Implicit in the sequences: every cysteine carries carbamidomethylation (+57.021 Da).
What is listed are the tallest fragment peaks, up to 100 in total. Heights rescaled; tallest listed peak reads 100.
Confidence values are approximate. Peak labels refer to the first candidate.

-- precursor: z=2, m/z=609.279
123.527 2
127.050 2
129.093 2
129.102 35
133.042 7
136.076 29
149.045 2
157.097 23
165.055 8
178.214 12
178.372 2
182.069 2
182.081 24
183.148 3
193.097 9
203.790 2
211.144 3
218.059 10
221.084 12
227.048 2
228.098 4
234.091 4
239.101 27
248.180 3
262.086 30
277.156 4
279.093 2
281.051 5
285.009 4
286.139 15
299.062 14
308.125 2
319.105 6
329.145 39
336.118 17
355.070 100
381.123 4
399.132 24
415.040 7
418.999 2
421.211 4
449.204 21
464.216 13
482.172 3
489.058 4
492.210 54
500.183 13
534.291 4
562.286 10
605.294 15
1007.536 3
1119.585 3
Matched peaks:
129.102: a1
133.042: immonium C(cam)
136.076: immonium Y
157.097: b1
182.081: y1
218.059: CG internal
234.091: TC-CO internal
239.101: y2
262.086: TC internal
277.156: YL internal
319.105: TCG internal
329.145: b3
336.118: GDY internal
381.123: y3-H2O
399.132: y3
449.204: GDYL internal
464.216: a4
482.172: y4-H2O
492.210: b4
500.183: y4
605.294: b5
Candidate sequences: {"[Carbamyl]-LGDYLITCGY": "probable"}
Mods: carbamylation on the N-terminus | Monoisotopic mass: 1216.5434 Da | Observed mass: 1216.543 Da | Order not fixed by the main ion series: G2-D3

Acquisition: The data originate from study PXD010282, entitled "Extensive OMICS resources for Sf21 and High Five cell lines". Organisms in this study: Spodoptera frugiperda and Trichoplusia ni. The sample: strain: High Five; material: cells; extract: tryptic peptides, high pH reversed-phase prefractionated; method: MaxQuant Andromeda peak list, HCD FTMS. Proteolysis: trypsin. The software merged each recognised isotope cluster into one peak at charge 1.